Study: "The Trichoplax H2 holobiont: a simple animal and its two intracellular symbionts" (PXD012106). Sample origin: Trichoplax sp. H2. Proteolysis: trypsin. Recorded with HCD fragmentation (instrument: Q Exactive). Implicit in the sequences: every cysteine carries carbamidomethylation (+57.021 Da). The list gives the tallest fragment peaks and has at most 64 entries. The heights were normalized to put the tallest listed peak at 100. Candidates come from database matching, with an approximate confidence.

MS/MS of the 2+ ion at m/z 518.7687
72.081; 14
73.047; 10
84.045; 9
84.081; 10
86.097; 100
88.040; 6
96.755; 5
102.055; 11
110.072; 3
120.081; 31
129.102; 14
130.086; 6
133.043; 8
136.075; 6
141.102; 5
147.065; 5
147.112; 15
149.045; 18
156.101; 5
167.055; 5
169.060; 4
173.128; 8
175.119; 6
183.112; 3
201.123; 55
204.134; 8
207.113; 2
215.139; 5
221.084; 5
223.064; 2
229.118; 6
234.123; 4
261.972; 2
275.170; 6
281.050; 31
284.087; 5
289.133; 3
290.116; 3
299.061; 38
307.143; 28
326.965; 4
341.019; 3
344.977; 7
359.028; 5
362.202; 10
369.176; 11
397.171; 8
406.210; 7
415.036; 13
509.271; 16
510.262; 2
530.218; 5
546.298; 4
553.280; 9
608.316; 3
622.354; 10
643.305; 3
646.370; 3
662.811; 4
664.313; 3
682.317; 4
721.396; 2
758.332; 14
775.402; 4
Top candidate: EGDLLFSAGK
Probability correct: 0.99
Other candidates: none found
Mods: none
Theoretical neutral mass: 1035.5237 Da
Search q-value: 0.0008
Precursor neutral mass: 1035.523 Da
Peak labels:
72.081; 14 "n/a"
73.047; 10 "n/a"
84.045; 9 "imm(E-18)"
84.081; 10 "imm(K-17)"
86.097; 100 "imm(L/I)"
88.040; 6 "imm(D)"
96.755; 5 "n/a"
102.055; 11 "a1"
110.072; 3 "n/a"
120.081; 31 "imm(F)"
129.102; 14 "y1-18"
130.086; 6 "y1-17"
133.043; 8 "n/a"
136.075; 6 "n/a"
141.102; 5 "n/a"
147.065; 5 "n/a"
147.112; 15 "y1"
149.045; 18 "n/a"
156.101; 5 "n/a"
167.055; 5 "n/a"
169.060; 4 "b2-18"
173.128; 8 "n/a"
175.119; 6 "n/a"
183.112; 3 "n/a"
201.123; 55 "n/a"
204.134; 8 "y2"
207.113; 2 "n/a"
215.139; 5 "n/a"
221.084; 5 "n/a"
223.064; 2 "n/a"
229.118; 6 "n/a"
234.123; 4 "n/a"
261.972; 2 "n/a"
275.170; 6 "y3"
281.050; 31 "n/a"
284.087; 5 "b3-18"
289.133; 3 "n/a"
290.116; 3 "n/a"
299.061; 38 "n/a"
307.143; 28 "n/a"
326.965; 4 "n/a"
341.019; 3 "n/a"
344.977; 7 "n/a"
359.028; 5 "n/a"
362.202; 10 "y4"
369.176; 11 "n/a"
397.171; 8 "b4-18"
406.210; 7 "n/a"
415.036; 13 "n/a"
509.271; 16 "y5"
510.262; 2 "n/a"
530.218; 5 "n/a"
546.298; 4 "n/a"
553.280; 9 "n/a"
608.316; 3 "n/a"
622.354; 10 "y6"
643.305; 3 "n/a"
646.370; 3 "n/a"
662.811; 4 "n/a"
664.313; 3 "n/a"
682.317; 4 "n/a"
721.396; 2 "n/a"
758.332; 14 "n/a"
775.402; 4 "n/a"